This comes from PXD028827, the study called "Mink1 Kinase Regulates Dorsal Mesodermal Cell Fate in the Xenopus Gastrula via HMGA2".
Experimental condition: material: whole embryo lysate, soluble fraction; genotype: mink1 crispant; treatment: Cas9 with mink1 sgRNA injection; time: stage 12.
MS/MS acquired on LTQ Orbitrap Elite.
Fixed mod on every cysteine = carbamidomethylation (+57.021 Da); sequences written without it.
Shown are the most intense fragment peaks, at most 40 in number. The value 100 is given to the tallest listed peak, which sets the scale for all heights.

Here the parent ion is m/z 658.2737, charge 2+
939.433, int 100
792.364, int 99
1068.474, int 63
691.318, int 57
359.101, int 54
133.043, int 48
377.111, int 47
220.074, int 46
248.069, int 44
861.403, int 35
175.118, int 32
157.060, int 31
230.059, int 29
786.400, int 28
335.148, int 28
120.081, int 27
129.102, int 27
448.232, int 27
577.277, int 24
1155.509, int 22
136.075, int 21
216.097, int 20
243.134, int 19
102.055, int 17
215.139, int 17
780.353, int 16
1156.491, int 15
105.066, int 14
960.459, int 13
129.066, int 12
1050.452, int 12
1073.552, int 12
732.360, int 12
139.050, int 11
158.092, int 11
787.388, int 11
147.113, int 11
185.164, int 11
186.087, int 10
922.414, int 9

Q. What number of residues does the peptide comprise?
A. Its length is 10 residues.

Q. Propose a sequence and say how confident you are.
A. CSEFTNEICR (99%)

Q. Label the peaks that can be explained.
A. y(1) = 175.118; y(2) = 335.148; y(3) = 448.232; y(4) = 577.277; y(5) = 691.318; y(6) = 792.364; y(7) = 939.433; y(8) = 1068.474; y(9) = 1155.509; b(2) = 248.069; b(3) = 377.111; y(1)-NH3 = 158.092; y(7)-NH3 = 922.414; b(2)-H2O = 230.059; b(3)-H2O = 359.101; a(1) = 133.043; a(2) = 220.074; EI-CO internal = 215.139; TN internal = 216.097; EI internal = 243.134; immonium E = 102.055; immonium F = 120.081

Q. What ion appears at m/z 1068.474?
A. Peak m/z 1068.474 -> y(8): the last 8 residues (EFTNEICR), charge 1+.

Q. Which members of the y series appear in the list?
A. y1, y2, y3, y4, y5, y6, y7, y8 and y9.

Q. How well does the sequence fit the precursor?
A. theoretical_mz=658.2739; error=-0.3 ppm.